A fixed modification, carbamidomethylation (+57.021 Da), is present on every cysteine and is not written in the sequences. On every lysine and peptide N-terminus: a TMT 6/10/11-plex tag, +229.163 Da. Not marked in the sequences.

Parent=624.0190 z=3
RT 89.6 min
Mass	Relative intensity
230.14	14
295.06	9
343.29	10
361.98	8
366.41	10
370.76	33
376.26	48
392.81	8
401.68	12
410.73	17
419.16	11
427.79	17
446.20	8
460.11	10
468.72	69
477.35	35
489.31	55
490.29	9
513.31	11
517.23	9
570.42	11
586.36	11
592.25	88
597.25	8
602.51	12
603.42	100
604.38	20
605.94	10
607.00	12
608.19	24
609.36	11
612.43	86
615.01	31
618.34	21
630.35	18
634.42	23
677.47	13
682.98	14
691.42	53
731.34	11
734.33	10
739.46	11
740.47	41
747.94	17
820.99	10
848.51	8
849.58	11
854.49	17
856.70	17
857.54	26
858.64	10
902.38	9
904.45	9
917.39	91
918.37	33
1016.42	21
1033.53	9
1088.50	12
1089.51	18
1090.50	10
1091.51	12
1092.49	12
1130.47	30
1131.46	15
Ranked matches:
1. SEAITADVNHNLK (near certain, 99%)
Mods: only the fixed ones | Chemical formula: C75[13C]8H138N20[15N]2O26 | Precursor error: -0.5 ppm | Backbone bonds with an ion: 11 of 12 | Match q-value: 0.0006 | Protein's organism: Mus musculus | Precursor neutral mass: 1869.035 Da | Residues the ladder does not order: S1-E2
What each peak is: 376.26 y1+ +K, 489.31 y2+ +L, 603.42 y3+ +N, 740.47 y4+ +H, 370.76 y4++, 854.49 y5+ +N, 427.79 y5++, 477.35 y6++ +V, 570.42 y8++ +AD, 677.47 y10++ +IT, 446.20 b2+ +SE, 517.23 b3+ +A, 630.35 b4+ +I, 731.34 b5+ +T, 401.68 b6++ +A, 917.39 b7+ +D, 1130.47 b9+ +VN, 634.42 b10++ +H, 691.42 b11++ +N, 747.94 b12++ +L, 586.36 y3-NH3+, 392.81 b6-H2O++, 618.34 prec-H2O+++, 490.29 y2+ iso1, 604.38 y3+ iso1, 918.37 b7+ iso1, 1131.46 b9+ iso1

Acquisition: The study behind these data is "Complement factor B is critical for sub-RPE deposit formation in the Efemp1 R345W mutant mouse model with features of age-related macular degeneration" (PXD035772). Derived from Mus musculus. Protein digestion was performed with trypsin. Instrument: Orbitrap Fusion Lumos; fragmentation: CID. Fragment tolerance: 0.5 m/z.